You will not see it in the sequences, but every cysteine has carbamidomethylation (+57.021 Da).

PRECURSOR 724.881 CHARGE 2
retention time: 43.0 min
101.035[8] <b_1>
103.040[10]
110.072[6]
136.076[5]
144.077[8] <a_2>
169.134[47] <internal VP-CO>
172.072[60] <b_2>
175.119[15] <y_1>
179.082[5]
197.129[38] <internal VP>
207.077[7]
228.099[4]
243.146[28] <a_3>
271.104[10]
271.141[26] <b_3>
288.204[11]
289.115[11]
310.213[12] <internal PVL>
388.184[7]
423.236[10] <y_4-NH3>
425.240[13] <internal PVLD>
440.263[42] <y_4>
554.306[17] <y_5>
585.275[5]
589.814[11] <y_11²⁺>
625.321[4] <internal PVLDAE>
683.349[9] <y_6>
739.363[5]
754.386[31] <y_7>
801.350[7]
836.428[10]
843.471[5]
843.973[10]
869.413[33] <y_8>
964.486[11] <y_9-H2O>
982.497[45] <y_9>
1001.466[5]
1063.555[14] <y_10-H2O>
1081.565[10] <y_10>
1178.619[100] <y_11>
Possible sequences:
- (carb)-GAVPVLDAENPPAR (strong)
Cleavages seen: 11 of 13; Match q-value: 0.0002; Protein match: 2-oxoglutarate:ferredoxin oxidoredutase alpha subunit (forA, A0A0S4KPW9); Position in protein: 243-256; Protein's organism: Candidatus Nitrospira; Stretches of unproven order: P11-A13

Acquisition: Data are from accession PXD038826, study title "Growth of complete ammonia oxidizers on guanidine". The sample under study is from Candidatus Nitrospira inopinata. Cells lysed in urea/thiourea, reduced with DTT, alkylated with iodoacetamide, trypsin digested, desalted on C18 ZipTips; nanoLC-MS on Q Exactive HF, Orbitrap MS 350-1550 m/z at 120,000 resolution. Protein digestion was performed with trypsin. Mass spectrometer: Q Exactive HF. Fragmentation method: HCD.